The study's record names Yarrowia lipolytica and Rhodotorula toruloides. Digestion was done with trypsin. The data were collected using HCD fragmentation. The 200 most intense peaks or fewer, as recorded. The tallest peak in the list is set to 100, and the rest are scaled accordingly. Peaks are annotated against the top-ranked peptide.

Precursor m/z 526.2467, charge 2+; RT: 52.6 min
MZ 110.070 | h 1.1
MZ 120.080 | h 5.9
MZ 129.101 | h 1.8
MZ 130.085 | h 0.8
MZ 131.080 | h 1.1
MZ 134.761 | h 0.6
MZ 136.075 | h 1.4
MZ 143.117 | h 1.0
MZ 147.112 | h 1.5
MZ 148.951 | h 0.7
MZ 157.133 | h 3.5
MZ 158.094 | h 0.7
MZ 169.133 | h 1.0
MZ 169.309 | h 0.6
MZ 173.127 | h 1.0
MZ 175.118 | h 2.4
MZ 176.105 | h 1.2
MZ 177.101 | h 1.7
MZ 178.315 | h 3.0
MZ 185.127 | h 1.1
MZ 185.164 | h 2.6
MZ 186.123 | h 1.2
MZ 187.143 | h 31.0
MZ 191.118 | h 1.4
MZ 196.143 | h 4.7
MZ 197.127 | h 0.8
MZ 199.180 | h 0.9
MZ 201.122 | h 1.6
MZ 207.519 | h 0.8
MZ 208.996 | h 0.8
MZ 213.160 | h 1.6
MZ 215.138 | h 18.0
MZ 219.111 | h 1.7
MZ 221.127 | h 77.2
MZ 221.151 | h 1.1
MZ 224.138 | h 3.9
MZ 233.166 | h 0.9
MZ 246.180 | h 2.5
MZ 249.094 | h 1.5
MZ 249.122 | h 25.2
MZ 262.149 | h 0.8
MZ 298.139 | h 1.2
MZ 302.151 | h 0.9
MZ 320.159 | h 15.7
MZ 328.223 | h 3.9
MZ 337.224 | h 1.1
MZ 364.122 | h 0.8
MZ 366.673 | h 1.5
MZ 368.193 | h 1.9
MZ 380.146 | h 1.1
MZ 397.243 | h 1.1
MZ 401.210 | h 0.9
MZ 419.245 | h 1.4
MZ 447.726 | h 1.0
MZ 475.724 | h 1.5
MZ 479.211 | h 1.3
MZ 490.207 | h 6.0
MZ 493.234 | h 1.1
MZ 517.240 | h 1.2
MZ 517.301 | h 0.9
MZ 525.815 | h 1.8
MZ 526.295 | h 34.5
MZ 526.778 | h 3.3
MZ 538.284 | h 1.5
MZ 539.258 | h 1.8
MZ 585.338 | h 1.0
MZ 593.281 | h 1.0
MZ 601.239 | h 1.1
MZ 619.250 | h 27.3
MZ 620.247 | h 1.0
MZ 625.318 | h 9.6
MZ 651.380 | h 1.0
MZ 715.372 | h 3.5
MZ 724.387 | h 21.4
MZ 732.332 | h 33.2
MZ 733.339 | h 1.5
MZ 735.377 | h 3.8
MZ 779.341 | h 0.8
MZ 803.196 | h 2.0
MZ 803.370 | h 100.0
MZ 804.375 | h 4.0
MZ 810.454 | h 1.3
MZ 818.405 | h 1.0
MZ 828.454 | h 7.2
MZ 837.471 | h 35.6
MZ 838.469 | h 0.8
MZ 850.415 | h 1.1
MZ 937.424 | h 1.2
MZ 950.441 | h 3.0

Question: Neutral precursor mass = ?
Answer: That works out to 1050.479 Da: (m/z − 1.00728) × 2.

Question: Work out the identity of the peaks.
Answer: [(175.118, "y1"), (262.149, "y2"), (490.207, "y3"), (619.250, "y4"), (732.332, "y5"), (366.673, "y5^2"), (803.370, "y6"), (950.441, "y7"), (475.724, "y7^2"), (249.122, "b2"), (320.159, "b3"), (158.094, "y1-NH3"), (601.239, "y4-H2O"), (302.151, "b3-H2O"), (221.127, "a2"), (517.240, "precursor-H2O^2"), (157.133, "int(AI-CO)"), (185.127, "int(AI)"), (191.118, "int(FA-CO)"), (219.111, "int(FA)"), (120.080, "imm. F"), (733.339, "y5 iso1"), (804.375, "y6 iso1")]

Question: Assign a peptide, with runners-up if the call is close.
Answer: TFAIEC[Nethylmaleimide]SR - 0.99
Probably mixed in: TLIVSYEVK (2+), giving y1 147.112, b2 215.138, y2 246.180, b3 328.223, y4 538.284, y5 625.318, y6 724.387, y7 837.471